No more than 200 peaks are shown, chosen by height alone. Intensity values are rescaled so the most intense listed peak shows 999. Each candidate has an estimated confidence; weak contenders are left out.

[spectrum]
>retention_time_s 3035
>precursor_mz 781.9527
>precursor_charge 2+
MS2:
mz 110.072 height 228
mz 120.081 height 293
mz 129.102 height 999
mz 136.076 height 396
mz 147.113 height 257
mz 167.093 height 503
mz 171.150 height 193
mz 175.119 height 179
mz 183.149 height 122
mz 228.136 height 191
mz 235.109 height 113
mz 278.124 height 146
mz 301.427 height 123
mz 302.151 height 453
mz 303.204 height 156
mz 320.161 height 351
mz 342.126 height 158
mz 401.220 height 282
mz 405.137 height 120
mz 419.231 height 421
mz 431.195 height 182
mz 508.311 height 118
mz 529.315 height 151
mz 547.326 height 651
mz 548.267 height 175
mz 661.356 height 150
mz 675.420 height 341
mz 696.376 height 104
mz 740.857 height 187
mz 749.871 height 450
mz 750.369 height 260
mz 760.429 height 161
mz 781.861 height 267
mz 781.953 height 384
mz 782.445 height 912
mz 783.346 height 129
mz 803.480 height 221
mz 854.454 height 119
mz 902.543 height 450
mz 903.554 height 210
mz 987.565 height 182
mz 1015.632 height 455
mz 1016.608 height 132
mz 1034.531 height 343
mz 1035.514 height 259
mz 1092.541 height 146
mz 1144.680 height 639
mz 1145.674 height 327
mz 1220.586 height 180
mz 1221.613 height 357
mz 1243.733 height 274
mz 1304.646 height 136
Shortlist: {"(+27.99)-YKVEIVQKPFGVK": 0.85}
Formula: C75H119N17O19
Calculated mass: 1561.8868 Da
Intensity explained: 56%
Cleavages seen: 9 of 12
Precursor neutral mass: 1561.891 Da
Marked peaks:
129.102,y1-H2O+
547.326,y5+
1144.680,y10+
1015.632,y9+
302.151,b2-H2O+
902.543,y8+
419.231,b3+
136.076,Imm-Y
781.953,prec++
320.161,b2+
675.420,y6+
1145.674,y10+ isotope
120.081,Imm-F
401.220,b3-H2O+
1243.733,y11+
147.113,y1+
803.480,y7+
903.554,y8+ isotope
228.136,int VQ
548.267,b4+
760.429,b6+
303.204,y3+
661.356,b5+

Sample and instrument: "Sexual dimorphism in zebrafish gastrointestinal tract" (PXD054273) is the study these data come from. Taxonomy: Danio rerio. Peptides were generated by digestion with trypsin. Instrument and fragmentation method: Q Exactive HF, HCD.